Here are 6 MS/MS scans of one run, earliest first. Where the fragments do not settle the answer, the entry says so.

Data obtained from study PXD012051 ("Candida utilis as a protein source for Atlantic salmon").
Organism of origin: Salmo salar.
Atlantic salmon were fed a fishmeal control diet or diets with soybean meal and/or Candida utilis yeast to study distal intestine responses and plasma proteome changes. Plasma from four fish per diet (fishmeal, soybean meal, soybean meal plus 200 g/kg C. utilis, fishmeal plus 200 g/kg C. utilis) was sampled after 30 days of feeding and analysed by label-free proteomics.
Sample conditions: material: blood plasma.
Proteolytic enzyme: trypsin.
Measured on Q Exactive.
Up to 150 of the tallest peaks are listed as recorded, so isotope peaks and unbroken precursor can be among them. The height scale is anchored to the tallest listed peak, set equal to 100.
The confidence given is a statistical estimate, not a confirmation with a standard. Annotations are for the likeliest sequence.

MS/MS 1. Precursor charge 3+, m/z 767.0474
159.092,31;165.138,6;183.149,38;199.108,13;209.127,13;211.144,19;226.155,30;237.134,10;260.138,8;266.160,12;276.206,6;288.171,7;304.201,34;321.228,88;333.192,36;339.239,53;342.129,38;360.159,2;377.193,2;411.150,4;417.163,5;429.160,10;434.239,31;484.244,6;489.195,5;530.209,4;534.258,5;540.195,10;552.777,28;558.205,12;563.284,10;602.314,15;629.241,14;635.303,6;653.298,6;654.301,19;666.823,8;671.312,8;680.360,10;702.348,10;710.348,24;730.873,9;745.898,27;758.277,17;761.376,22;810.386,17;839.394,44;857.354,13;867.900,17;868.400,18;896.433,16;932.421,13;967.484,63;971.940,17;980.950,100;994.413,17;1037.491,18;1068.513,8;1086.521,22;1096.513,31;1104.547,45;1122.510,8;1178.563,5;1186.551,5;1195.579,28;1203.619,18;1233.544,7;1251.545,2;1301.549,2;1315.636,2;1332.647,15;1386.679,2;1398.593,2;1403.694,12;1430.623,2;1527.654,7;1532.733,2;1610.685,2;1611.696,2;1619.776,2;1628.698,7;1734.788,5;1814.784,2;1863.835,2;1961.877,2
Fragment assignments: 980.950 y16++, 321.228 b3-H2O, 339.239 b3, 1104.547 y8, 839.394 y6, 183.149 int(PL-CO), 342.129 int(PED), 333.192 y2, 159.092 immonium W, 434.239 y3, 1096.513 b10, 226.155 b2, 1195.579 b11, 552.777 y8++, 710.348 y5, 761.376 precursor-NH3+++, 654.301 y16+++, 211.144 int(PL), 1037.491 y17++, 868.400 y14++ 13C, 1203.619 y9, 867.900 y14++, 971.940 y16-H2O++, 810.386 y13++, 896.433 b8, 1332.647 b12, 602.314 y9++, 629.241 int(PEDSEA), 932.421 y15++, 209.127 b2-NH3, 558.205 int(PEDSE), 1403.694 y11, 266.160 int(HK), 563.284 y4, 680.360 b6, 702.348 y11++, 237.134 int(VH), 429.160 int(PEDS), 730.873 b13++, 666.823 b12++, 1068.513 a10, 484.244 b9++, 534.258 int(KEFE), 1734.788 y14, 417.163 int(SEAE), 1178.563 b11-NH3, 1619.776 y13, 1863.835 y15, 1532.733 y12, 1386.679 y11-NH3
Putative peptide: KPLPEDSEAEVHKEFETWK
Reliability: 99%

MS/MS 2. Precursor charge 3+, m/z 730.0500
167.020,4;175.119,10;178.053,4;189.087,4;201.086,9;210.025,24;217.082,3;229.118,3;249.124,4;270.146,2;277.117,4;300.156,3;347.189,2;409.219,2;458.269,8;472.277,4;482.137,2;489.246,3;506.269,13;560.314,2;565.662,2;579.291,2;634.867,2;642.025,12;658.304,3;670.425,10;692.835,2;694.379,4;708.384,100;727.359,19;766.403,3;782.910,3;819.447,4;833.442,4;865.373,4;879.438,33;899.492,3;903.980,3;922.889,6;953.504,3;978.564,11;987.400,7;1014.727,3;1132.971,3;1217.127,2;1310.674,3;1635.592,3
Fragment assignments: 708.384 precursor-CH4SO+++, 727.359 b12++, 175.119 y1, 670.425 y6-CH4SO, 201.086 b2, 458.269 y4-CH4SO, 833.442 b14++, 899.492 y8-CH4SO, 300.156 b3
Putative peptide: AEVELC[Carbamidomethyl]RPLRNDVLISM[Oxidation]R picked at isotope +1
Reliability: 75%

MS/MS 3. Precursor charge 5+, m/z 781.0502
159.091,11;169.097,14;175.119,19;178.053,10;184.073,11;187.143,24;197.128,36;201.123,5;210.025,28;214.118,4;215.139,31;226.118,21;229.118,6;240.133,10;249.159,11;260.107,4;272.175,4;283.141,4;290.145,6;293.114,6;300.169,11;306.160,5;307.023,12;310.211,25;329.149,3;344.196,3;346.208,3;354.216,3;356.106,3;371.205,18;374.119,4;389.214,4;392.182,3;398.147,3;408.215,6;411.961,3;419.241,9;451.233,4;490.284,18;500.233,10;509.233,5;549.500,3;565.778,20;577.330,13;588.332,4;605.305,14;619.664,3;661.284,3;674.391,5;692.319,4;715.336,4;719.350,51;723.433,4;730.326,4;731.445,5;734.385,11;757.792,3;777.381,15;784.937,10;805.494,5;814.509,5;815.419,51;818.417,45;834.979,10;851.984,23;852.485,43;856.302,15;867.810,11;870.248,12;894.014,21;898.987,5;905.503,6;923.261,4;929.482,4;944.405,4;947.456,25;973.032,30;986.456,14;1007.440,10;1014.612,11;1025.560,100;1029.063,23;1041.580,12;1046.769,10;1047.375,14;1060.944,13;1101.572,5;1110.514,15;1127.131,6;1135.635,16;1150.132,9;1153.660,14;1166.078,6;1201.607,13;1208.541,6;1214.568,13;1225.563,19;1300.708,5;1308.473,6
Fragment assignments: 1025.560 y9, 815.419 y7, 197.128 b2-H2O, 215.139 b2, 310.211 b3-H2O, 187.143 a2, 1029.063 y19++, 226.118 int(GPA), 175.119 y1, 1135.635 y32+++, 1153.660 y10, 577.330 y10++, 1041.580 y29+++, 784.937 y15++, 1150.132 y21++, 408.215 y7++, 290.145 y2, 898.987 y17++, 1300.708 y24++, 283.141 int(PQG)
Putative peptide: LTIPAPQGPAKLISITNKLFEVTSAGVKPIPSLVEDR picked at isotope +1
Reliability: 85%

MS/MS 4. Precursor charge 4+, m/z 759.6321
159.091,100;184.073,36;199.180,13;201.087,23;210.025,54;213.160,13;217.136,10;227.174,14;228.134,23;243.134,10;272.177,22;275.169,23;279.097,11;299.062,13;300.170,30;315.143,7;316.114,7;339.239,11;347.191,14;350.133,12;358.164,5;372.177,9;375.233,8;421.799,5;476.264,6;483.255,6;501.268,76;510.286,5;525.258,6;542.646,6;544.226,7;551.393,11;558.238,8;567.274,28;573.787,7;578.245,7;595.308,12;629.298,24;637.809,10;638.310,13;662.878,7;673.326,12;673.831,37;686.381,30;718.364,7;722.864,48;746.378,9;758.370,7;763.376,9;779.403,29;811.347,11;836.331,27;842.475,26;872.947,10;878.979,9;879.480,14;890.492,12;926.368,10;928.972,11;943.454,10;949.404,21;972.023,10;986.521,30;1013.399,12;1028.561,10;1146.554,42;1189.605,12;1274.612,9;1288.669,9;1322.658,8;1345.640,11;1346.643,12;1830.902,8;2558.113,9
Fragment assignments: 159.091 immonium W, 501.268 y5, 722.864 y15++, 1146.554 y12, 673.831 y14++ 13C, 986.521 y11, 300.170 int(WI), 686.381 y7, 779.403 y16++, 836.331 b7, 842.475 y9, 629.298 y13-NH3++, 228.134 int(VQ), 201.087 int(AE), 275.169 y3, 272.177 int(WI-CO), 949.404 b8, 227.174 int(LL), 213.160 int(LV), 638.310 y13++ 13C, 199.180 int(LL-CO), 673.326 y14++, 350.133 b3, 1346.643 y14 13C, 279.097 b2, 1345.640 y14, 243.134 int(EL), 637.809 y13++, 372.177 int(EEL), 1274.612 y13, 316.114 int(DAE), 578.245 b5, 573.787 y12++, 315.143 int(QW), 483.255 y5-H2O
Putative peptide: YDAEVEELLVQWIVAQC[Carbamidomethyl]GSGVGKPEAGK picked at isotope +3
Reliability: 95%

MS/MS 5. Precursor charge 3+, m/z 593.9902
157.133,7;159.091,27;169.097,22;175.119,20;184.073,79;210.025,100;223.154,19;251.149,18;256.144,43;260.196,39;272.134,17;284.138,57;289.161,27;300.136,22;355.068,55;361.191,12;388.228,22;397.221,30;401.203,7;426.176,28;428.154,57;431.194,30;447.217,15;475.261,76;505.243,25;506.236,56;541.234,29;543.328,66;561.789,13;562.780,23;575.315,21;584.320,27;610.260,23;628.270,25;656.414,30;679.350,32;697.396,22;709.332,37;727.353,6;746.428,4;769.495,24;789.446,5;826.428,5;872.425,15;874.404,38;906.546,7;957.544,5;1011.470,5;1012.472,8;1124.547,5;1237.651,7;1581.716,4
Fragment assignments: 543.328 y4, 428.154 b3, 506.236 b8++, 260.196 y2, 874.404 b7, 709.332 b6-H2O, 656.414 y5, 397.221 int(LPW), 541.234 b4, 159.091 immonium W, 628.270 b5, 769.495 y6, 562.780 b9++, 610.260 b5-H2O, 906.546 y7, 1237.651 b10, 727.353 b6, 1124.547 b9, 1011.470 b8
Putative peptide: [Formyl]-DFHISVFHLLPWLK
Reliability: 85%

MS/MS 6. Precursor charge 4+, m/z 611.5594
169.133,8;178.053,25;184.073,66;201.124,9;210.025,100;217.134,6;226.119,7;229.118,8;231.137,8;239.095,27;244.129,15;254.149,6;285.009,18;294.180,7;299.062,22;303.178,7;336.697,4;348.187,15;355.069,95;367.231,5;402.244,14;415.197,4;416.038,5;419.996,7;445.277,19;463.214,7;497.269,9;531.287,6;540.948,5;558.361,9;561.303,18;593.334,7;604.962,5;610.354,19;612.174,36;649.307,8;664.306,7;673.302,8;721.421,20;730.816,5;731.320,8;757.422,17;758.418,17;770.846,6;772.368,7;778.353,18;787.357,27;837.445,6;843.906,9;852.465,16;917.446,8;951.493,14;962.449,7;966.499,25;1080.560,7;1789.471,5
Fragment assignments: 787.357 y15++, 778.353 y15-H2O++, 757.422 b7, 244.129 b2, 348.187 y4, 843.906 y16++, 497.269 b5, 731.320 y14++ 13C, 649.307 y7, 917.446 y17++, 593.334 b6-NH3, 463.214 y5, 226.119 b2-H2O, 730.816 y14++
Putative peptide: KDPVGLFLLDNVVAQFSVDGSGK plus a calcium ion in place of two protons (+37.947 Da), site not determined
Reliability: 40%